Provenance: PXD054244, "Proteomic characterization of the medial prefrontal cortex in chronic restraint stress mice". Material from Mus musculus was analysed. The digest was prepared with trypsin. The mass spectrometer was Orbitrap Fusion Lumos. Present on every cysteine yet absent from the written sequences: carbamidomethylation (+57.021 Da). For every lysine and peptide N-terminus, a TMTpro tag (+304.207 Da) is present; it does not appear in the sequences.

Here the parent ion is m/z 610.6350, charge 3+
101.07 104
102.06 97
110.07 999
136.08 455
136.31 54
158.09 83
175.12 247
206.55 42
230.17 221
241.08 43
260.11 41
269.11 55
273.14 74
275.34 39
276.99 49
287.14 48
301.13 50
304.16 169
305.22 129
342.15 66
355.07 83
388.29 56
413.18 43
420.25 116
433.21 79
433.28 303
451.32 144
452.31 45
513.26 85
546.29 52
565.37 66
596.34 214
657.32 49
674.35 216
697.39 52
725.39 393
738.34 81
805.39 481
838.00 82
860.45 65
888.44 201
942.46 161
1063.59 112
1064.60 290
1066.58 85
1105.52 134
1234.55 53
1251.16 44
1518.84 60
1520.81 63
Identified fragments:
y1 +R	175.12
y2 +E	304.16
y3 +E	433.21
y4 +L	546.29
y5 +Q	674.35
y6 +M	805.39
y7 +H	942.46
y8 +Y	1105.52
y9 +E	1234.55
b1 +Q	433.28
b2 +Y	596.34
b3 +E	725.39
b4 +Y	888.44
b5++ +H	513.26
y1-NH3	158.09
y2-NH3	287.14
y5-NH3	657.32
a3	697.39
a4	860.45
internal MQ	260.11
internal HM	269.11
internal YH-CO	273.14
internal YH	301.13
imm Q	101.07
imm E	102.06
imm H	110.07
imm Y	136.08
intact tag	305.22
Possible peptides: {"QYEYHMQLEER": "99%"}
PTMs: only the fixed ones; Molecular formula: C74[13C]7H121N19[15N]2O25S; Share of listed intensity explained: 73%; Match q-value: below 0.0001; Protein: Mitotic spindle assembly checkpoint protein MAD1 (Mad1l1, Q9WTX8); Protein positions: 44-54; Observed mass: 1828.883 Da